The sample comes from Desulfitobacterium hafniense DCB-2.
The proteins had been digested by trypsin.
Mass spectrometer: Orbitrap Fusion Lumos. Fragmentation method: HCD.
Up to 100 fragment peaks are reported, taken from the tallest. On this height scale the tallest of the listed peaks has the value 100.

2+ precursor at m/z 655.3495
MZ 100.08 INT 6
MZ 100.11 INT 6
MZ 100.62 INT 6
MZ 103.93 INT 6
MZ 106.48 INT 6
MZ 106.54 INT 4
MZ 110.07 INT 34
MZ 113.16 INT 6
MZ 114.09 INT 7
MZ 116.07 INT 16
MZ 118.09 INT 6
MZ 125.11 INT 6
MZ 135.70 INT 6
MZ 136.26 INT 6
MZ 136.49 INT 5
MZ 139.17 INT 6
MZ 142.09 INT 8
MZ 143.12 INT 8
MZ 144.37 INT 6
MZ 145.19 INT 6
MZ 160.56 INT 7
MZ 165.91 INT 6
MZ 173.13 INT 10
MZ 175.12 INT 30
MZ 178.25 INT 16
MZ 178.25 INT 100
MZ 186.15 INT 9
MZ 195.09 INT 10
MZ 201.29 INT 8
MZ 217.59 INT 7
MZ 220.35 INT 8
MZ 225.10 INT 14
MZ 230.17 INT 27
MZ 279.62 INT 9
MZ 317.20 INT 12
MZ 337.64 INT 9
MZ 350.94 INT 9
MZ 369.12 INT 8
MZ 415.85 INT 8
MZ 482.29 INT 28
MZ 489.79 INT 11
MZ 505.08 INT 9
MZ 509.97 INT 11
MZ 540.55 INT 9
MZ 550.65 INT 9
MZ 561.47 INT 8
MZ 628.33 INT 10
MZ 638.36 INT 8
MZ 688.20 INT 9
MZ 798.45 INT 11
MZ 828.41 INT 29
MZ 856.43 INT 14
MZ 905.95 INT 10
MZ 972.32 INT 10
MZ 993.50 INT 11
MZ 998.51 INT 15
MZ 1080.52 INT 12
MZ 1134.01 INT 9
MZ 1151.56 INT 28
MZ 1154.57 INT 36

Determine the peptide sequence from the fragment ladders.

Precursor: m/z 655.3495; charge: 2+; neutral mass: 1308.684 Da.

From a start of water plus a proton (19.018), the y ions read from the C-terminal end:
y1 175.12: +156.10 = R
y? 482.29: +307.17 = an unread stretch
y? 856.43: +374.14 = an unread stretch
y? 993.50: +137.07 = H
From: last y ion; to: whole peptide (MH+); difference: 316.19 = S with the terminal +229.16

From the N-terminus, the b series, with one proton (1.007) as its origin:
b1 317.20: +316.19 = S with the terminal +229.16
b? 628.33: +311.13 = an unread stretch
b? 828.41: +200.08 = perhaps A + E (order unknown)
b? 998.51: +170.10 = perhaps A + V, or G + L/I (order unknown)
MH+ minus water minus the last b ion: 293.17 = perhaps H + R (order unknown)

Given the precursor mass, the b ion at 628.33 and the y ion at 856.43 break bonds that are 174.06 apart: a gap consistent with S + S
Given the precursor mass, the b ion at 998.51 and the y ion at 175.12 break bonds that are 137.07 apart: H

The steps fix (tmt)-SH<gap 174.06><gap 200.08><gap 170.10>HR, where a mass stands for residues that they leave open.

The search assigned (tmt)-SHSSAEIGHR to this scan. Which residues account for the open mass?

174.06 = SS (calculated 174.064)
200.08 = AE (calculated 200.080)
170.10 = IG (calculated 170.106)
The whole peptide comes to 1308.674 Da, against 1308.684 measured.

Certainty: 0.99
Ion assignments:
mz,ion
110.07,immonium H
175.12,y1
828.41,b6
482.29,y4
230.17,cleaved tag
998.51,b8
856.43,y8
317.20,b1
993.50,y9
628.33,b4